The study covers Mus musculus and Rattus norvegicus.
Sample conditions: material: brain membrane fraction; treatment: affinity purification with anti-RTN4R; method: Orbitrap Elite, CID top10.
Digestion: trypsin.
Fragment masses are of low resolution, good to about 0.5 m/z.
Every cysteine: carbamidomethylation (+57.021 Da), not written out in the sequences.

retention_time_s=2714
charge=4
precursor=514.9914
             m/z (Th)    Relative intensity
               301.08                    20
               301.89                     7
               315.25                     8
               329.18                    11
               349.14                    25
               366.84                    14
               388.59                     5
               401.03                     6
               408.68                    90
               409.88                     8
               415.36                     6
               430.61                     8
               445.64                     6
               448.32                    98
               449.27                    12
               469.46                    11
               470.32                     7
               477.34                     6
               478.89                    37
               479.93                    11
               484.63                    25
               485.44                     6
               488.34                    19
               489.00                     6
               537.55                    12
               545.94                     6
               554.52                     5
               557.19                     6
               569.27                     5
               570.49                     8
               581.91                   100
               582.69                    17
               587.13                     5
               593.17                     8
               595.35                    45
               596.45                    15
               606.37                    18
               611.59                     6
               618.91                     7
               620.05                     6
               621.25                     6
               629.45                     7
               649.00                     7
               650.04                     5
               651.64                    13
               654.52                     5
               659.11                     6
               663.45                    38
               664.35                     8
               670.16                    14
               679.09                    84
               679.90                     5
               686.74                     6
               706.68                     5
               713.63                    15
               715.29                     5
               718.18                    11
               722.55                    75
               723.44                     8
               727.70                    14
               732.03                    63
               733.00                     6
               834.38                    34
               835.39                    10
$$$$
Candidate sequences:
#1 [+27.9949]-REYEIDGRDYHFVSSR (confidence 75%)
Measured neutral mass: 2055.936 Da
Ion assignments: y3 349.14, y4 448.32, y5 595.35, y6 2+ 366.84, y10 3+ 408.68, y11 2+ 670.16, b3 477.34, b4 606.37, b6 834.38, b9 2+ 581.91, b10 2+ 663.45, b11 2+ 732.03, b11 3+ 488.34, b12 3+ 537.55, b13 3+ 570.49, y5 13C 596.45, b6 13C 835.39